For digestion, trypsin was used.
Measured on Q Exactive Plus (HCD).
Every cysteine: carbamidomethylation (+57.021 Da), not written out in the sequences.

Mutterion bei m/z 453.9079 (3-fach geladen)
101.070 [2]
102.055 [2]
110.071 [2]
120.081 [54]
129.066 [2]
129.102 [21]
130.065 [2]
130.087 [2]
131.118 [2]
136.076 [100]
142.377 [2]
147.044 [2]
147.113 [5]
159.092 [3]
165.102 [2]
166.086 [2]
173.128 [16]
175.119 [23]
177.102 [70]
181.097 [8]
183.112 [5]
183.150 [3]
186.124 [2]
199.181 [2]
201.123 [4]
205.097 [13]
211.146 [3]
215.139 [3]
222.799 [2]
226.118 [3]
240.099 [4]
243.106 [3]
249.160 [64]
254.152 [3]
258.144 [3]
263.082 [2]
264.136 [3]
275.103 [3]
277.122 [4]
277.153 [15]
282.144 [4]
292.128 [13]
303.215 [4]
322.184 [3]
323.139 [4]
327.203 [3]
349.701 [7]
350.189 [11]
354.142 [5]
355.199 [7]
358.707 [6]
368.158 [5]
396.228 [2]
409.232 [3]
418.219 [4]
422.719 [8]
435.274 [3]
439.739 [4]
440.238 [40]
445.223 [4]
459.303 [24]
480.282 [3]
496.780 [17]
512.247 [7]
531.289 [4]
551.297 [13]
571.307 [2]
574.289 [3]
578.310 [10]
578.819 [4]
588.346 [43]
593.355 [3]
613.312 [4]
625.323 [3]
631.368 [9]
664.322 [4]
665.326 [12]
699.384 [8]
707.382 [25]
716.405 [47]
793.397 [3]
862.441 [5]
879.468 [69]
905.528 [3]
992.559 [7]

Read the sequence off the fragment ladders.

At charge 3+, a precursor m/z of 453.9079 gives a neutral mass of 1358.702 Da.

y ladder (C-terminus first), start = water + proton (19.018):
y1 175.119: +156.101 = R
y2 303.215: +128.096 = K
y? 459.303: +156.088 = a mass that would fit R, or G + V
y? 588.346: +129.043 = E
y? 716.405: +128.059 = Q
y? 879.468: +163.063 = Y
y? 992.559: +113.091 = L/I
Beyond the last y ion, up to the whole peptide (MH+): 367.15 = a stretch that the mass alone does not identify

b series from the N-terminal end, starting value H+ (1.007):
b2 205.097: +204.090 = a mass that would fit F + G
b3 368.158: +163.061 = Y

What the steps support is [204.090]YLYQE[156.088]KR; they leave the rest open. L is written for L/I.

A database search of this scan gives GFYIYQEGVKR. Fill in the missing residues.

Gap 204.090 -> GF (204.090)
Gap 156.088 -> GV (156.090)
Its calculated mass is 1358.698 Da, and the precursor gives 1358.702.

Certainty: near certain, 99%
Assigned peaks:
  101.070 imm. Q
  102.055 imm. E
  120.081 imm. F
  136.076 imm. Y
  175.119 y1
  177.102 a2
  205.097 b2
  249.160 internal YI-CO
  264.136 internal YQ-CO
  277.153 internal YI
  292.128 internal YQ
  303.215 y2
  349.701 y6-H2O^2+
  350.189 y6-NH3^2+
  358.707 y6^2+
  368.158 b3
  440.238 y7^2+
  459.303 y4
  496.780 y8^2+
  578.310 y9^2+
  588.346 y5
  699.384 y6-NH3
  716.405 y6
  862.441 y7-NH3
  879.468 y7
  992.559 y8